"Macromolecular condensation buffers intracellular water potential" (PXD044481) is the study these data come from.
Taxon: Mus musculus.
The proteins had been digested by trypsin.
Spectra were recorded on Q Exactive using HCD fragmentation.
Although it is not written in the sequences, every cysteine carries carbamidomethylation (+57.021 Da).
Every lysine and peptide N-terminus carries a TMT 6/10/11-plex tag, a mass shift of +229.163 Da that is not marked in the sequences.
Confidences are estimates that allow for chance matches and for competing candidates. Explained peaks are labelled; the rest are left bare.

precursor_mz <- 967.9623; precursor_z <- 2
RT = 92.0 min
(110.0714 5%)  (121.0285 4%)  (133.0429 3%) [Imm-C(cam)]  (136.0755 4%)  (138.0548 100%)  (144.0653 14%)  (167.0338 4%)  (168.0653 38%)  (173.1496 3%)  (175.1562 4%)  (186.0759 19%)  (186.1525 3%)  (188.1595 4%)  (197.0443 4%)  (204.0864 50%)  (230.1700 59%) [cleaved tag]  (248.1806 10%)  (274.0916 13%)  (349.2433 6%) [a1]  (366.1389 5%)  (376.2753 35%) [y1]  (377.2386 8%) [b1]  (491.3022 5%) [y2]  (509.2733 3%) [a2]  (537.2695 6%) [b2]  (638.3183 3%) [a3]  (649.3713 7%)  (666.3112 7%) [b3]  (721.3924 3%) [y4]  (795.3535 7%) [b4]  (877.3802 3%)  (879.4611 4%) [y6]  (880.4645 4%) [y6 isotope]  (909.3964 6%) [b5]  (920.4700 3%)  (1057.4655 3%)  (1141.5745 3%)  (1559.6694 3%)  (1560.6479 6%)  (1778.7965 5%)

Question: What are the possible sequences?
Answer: FCEENFGTTEDK, 99%

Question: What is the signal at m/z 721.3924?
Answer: m/z 721.3924 is y4: the last 4 residues (TEDK), charge 1+.

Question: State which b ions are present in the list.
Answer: b1, b2, b3, b4 and b5.